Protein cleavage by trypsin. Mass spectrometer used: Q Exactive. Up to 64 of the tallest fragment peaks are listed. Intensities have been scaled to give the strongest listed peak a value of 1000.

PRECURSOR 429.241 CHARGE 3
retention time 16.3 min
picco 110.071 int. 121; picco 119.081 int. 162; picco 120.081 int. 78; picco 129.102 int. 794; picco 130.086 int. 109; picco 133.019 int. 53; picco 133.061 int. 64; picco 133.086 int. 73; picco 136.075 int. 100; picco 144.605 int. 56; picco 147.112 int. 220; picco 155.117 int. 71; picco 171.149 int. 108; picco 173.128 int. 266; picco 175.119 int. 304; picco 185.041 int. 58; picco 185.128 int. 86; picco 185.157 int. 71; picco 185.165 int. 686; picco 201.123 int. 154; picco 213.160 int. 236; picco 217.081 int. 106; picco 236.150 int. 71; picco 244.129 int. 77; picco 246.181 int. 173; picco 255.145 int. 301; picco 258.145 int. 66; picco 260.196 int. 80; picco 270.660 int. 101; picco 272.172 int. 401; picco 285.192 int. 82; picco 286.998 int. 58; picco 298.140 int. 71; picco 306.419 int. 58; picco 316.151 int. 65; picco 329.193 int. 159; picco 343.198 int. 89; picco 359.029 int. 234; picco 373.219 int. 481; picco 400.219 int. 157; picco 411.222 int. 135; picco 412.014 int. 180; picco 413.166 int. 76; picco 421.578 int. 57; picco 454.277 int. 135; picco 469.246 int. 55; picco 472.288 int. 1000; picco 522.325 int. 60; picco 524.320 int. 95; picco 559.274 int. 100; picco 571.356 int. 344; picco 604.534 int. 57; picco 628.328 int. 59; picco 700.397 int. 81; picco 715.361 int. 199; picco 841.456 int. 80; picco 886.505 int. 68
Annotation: a1+ 129.102; int VT-CO 173.128; y1+ 175.119; int VT 201.123; int SE 217.081; int KD 244.129; y2-NH3+ 255.145; y2+ 272.172; b2+ 285.192; int VSE-H2O 298.140; int VSE 316.151; int KDV 343.198; y3+ 373.219; b3+ 400.219; y4-H2O+ 454.277; y4+ 472.288; y5+ 571.356; y6+ 700.397; b6+ 715.361; y8+ 886.505
Top candidate: (+57.02)-VKDVSEVVTPR [weak, 60%]; else VK(+57.02)DVSEVVTPR [very weak, 10%]
Localization is not certain.